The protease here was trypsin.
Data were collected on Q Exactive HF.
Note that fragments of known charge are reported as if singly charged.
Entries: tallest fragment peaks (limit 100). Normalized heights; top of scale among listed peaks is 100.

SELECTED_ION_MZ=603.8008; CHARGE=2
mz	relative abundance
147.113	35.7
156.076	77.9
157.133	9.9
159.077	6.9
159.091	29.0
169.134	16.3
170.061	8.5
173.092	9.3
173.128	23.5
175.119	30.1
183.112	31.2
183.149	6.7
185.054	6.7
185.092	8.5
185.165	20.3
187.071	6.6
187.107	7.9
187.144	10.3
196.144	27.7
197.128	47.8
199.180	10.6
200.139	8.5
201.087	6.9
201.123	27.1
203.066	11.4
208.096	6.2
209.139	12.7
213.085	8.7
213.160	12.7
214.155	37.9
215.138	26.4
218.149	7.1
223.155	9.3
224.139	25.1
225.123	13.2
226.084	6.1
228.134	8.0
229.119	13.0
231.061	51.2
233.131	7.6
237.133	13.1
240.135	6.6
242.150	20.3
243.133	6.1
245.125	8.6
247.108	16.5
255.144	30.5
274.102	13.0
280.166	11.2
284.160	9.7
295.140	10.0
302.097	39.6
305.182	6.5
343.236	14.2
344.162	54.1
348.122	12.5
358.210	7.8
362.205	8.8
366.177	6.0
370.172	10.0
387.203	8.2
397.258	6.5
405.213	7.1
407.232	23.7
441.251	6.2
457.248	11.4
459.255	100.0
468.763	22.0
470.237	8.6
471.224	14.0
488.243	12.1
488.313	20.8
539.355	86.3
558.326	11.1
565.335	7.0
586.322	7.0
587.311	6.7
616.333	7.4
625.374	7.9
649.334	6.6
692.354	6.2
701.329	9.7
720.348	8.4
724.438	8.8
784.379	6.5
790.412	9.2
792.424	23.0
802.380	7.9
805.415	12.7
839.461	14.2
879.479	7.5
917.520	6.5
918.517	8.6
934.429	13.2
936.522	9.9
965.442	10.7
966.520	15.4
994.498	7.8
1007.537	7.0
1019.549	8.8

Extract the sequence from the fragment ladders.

Precursor m/z 603.8008 at 2+ works out to 1205.587 Da neutral mass.

Reading from the C-terminal end, the y series starts at water plus a proton (19.018):
y1 147.113: +128.095 = K
y3 362.205: +215.092 = a gap that fits N + T, or Q + S (order open)
y4 459.255: +97.050 = P
y5 558.326: +99.071 = V
y7 792.424: +234.098 = a gap that fits A + Y, or F + S, or H + P (order open)
Gap from the last y ion to MH+: 414.17 = a gap, not read here

b ladder, read from the N-terminal end, beginning with a proton (1.007):
b2 231.061: +230.054 = tentatively D + D
b3 302.097: +71.036 = A

From b 302.097, y 792.424 and the neutral mass: 113.08 = L/I

That gives [gap 230.054]AL[gap 234.098]VP[gap 215.092]K; these steps do not settle the rest. L stands for leucine or isoleucine, which have the same mass.

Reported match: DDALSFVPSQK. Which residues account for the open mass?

- DD: calculated 230.054, observed 230.054
- SF: calculated 234.100, observed 234.098
- SQ: calculated 215.091, observed 215.092
Whole peptide: calculated 1205.593 Da, measured 1205.587.

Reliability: 99%
Peak identities: y4 at 459.26, b2 at 231.06, b3 at 302.10, y1 at 147.11, y7 at 792.42, a3 at 274.10, a2 at 203.07, y5 at 558.33, y3 at 362.21